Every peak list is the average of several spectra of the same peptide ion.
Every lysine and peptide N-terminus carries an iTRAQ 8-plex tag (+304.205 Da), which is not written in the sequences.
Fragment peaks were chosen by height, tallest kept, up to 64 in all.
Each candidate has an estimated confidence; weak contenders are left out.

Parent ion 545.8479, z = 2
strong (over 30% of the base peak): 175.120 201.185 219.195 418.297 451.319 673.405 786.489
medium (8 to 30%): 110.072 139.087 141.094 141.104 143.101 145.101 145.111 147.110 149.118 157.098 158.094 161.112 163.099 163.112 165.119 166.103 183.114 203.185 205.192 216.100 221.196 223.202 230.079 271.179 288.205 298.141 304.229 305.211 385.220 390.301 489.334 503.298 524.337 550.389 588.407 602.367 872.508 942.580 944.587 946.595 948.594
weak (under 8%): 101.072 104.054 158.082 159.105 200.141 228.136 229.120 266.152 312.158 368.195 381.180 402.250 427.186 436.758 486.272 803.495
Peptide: IAVTNLR
Reliability: secure
Competing matches: nothing close
Formula: C41[13C]7H87N14[15N]O13
Calculated monoisotopic mass: 1089.6813 Da
Share of listed intensity explained: 31%
Backbone bonds with an ion: 6 of 6
Protein's organism: Escherichia coli
Order taken from the database: none
Matched peaks: 175.120 y1, 288.205 y2, 402.250 y3, 503.298 y4, 602.367 y5, 673.405 y6, 418.297 b1, 489.334 b2, 588.407 b3, 803.495 b5, 158.094 y1-NH3, 271.179 y2-NH3, 385.220 y3-NH3, 486.272 y4-NH3, 390.301 a1, 305.211 whole tag

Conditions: Biological source: Escherichia coli. Dissociation method: HCD.